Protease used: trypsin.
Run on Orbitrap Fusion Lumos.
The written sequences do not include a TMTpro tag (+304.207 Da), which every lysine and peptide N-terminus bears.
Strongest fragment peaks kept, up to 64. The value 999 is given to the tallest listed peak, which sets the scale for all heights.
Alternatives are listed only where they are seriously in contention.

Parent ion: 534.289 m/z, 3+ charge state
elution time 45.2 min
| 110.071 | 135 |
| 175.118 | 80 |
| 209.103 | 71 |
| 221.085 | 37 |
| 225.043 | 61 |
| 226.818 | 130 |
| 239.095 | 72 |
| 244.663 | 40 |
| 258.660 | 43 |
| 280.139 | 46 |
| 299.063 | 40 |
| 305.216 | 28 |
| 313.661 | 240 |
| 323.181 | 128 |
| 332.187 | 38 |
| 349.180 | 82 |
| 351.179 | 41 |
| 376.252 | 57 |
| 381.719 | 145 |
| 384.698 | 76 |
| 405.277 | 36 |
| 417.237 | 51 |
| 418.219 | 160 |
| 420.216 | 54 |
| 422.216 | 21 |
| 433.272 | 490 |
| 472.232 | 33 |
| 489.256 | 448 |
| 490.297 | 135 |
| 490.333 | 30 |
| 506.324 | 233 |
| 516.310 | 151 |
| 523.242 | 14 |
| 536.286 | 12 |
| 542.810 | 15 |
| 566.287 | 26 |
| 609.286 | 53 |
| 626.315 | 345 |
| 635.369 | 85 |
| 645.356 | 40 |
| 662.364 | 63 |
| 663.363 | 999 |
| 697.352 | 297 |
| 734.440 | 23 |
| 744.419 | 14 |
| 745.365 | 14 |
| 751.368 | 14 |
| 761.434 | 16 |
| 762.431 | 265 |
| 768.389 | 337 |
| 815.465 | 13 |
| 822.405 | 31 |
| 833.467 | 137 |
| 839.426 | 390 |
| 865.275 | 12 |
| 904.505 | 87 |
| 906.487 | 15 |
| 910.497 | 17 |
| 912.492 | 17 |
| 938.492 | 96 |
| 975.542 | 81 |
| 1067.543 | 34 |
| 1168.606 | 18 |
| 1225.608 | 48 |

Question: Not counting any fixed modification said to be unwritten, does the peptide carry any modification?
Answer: Modifications to report: none.

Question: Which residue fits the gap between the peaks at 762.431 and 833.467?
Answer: The separation is 71.036, consistent with alanine (A) at residue mass 71.037.

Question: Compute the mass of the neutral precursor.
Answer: 1599.845 Da, from (m/z − 1.00728) × 3.

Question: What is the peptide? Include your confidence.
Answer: AGTEVAAAHAGWR
Certainty: 99%
Next best: n/a

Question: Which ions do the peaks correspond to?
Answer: b4 663.363, b2 433.272, y4 489.256, y8 839.426, y5 626.315, y7 768.389, y6 697.352, b5 762.431, y5²⁺ 313.661, a3 506.324, y3 418.219, b3-H2O 516.310, b6 833.467, H immonium 110.071, y9 938.492, b7 904.505, a4 635.369, y6²⁺ 349.180, b8 975.542, y1 175.118, y7²⁺ 384.698, int. AH 209.103, b1 376.252, y8²⁺ 420.216, y5-NH3 609.286, y12 1225.608, int. AAH 280.139, int. AAAH 351.179, b4-H2O 645.356, a2 405.277, y10 1067.543, y4-NH3 472.232, y8-NH3 822.405, whole tag 305.216, a5 734.440, y7-NH3 751.368, b5-H2O 744.419, b6-H2O 815.465

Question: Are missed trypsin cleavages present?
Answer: None.

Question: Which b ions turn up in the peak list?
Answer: b1, b2, b4, b5, b6, b7 and b8.